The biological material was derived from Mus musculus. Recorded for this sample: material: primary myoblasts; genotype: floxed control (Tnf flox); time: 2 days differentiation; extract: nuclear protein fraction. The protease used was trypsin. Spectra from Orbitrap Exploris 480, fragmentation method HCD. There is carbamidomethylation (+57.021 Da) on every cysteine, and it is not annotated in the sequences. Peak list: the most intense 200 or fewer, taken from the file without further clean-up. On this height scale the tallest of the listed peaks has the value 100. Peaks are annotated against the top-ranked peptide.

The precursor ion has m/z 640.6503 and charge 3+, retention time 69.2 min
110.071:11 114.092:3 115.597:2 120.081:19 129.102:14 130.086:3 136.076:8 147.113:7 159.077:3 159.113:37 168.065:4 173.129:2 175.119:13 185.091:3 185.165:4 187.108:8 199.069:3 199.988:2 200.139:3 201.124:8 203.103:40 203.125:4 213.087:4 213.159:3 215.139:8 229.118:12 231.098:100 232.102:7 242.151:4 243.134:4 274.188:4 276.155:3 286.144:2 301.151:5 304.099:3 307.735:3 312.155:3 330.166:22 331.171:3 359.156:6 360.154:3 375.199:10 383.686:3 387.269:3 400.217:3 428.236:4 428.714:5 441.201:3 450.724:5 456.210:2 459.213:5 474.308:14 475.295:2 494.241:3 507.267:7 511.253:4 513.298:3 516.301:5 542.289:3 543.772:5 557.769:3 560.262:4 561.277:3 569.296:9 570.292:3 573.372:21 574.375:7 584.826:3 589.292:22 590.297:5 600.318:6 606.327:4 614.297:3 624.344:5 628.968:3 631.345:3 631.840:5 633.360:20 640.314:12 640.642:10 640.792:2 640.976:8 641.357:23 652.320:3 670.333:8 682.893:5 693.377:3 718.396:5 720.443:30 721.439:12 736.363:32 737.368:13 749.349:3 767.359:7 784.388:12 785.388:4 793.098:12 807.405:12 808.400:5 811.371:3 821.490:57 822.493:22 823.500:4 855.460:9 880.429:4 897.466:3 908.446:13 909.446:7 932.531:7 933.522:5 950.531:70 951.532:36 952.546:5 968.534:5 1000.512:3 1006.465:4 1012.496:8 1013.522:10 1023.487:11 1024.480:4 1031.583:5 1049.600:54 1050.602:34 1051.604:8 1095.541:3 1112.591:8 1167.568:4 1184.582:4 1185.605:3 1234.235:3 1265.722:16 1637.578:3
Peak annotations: 175.119 -> y(1), 375.199 -> y(3), 589.292 -> y(5), 736.363 -> y(6), 807.405 -> y(7), 908.446 -> y(8), 1023.487 -> y(9), 359.156 -> b(3), 456.210 -> b(4), 569.296 -> b(5), 670.333 -> b(6), 784.388 -> b(7), 897.466 -> b(8), 1012.496 -> b(9), 1184.582 -> b(11), 286.144 -> y(5)-H2O++, 1006.465 -> y(9)-NH3, 560.262 -> y(10)-NH3++, 652.320 -> b(6)-H2O, 767.359 -> b(7)-NH3, 383.686 -> b(7)-H2O++, 880.429 -> b(8)-NH3, 1095.541 -> b(10)-H2O, 1167.568 -> b(11)-NH3, 312.155 -> internal-LN(+0.98)T-H2O, 330.166 -> internal-LN(+0.98)T, 441.201 -> internal-DDPL, 120.081 -> immonium F, 331.171 -> internal-LN(+0.98)T isotope, 590.297 -> y(5) isotope, 737.368 -> y(6) isotope, 785.388 -> b(7) isotope, 909.446 -> y(8) isotope
Best match: KDDPLTNLN(+0.98)TAFDVAER
Confidence: 99%
Other candidates: none close
Chemical formula: C82H130N22O31 | Intensity explained: 22% | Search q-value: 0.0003 | Protein's organism: Mus musculus | Measured neutral mass: 1918.929 Da | Order not shown by the fragments: K1-D3, D13-V14, A15-E16